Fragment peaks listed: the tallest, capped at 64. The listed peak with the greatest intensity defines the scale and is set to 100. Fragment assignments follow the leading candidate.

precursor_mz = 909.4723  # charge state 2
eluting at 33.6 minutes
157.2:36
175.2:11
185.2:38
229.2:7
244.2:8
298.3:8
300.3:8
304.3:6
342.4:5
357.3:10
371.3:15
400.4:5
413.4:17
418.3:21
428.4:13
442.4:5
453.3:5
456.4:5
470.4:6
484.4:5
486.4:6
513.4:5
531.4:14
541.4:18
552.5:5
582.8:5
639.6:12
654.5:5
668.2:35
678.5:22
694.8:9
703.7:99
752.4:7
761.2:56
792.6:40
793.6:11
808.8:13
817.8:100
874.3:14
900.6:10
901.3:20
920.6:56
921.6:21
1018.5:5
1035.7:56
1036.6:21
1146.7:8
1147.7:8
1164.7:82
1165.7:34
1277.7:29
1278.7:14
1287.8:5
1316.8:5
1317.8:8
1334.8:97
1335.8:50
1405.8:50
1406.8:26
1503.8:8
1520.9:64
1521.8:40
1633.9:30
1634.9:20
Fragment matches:
y1+	175.2
y2+	304.3
y3+	418.3
y4+	531.4
y5+	678.5
y6+	792.6
y7+	920.6
y8+	1035.7
y9+	1164.7
y9++	582.8
y10+	1277.7
y10++	639.6
y11+	1334.8
y11++	668.2
y12+	1405.8
y12++	703.7
y13+	1520.9
y13++	761.2
y14+	1633.9
y14++	817.8
y15++	874.3
b2+	185.2
b3+	298.3
b4+	413.4
b5+	484.4
b6+	541.4
b7+	654.5
b12+	1287.8
y3-H2O+	400.4
y8-NH3+	1018.5
y9-H2O+	1146.7
y9-NH3+	1147.7
y11-H2O+	1316.8
y11-NH3+	1317.8
y13-NH3+	1503.8
a2+	157.2
a5+	456.4
prec-H2O++	900.6
y6+ iso1	793.6
y7+ iso1	921.6
y8+ iso1	1036.6
y9+ iso1	1165.7
y10+ iso1	1278.7
y11+ iso1	1335.8
y12+ iso1	1406.8
y13+ iso1	1521.8
y14+ iso1	1634.9
Top hit: AILDAGLEDKNFINER
Match probability: 99%
Theoretical neutral mass: 1816.9319 Da
Precursor error: -1.0 ppm
Intensity explained: 90%
Bonds covered: 15 of 15
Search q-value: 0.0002
Observed mass: 1816.930 Da

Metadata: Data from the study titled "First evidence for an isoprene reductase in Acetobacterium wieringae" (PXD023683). The proteins were cleaved with trypsin. For these measurements the instrument was Orbitrap Fusion Lumos and fragmentation was done by HCD. The fragment scans are low resolution (about ±0.5 m/z).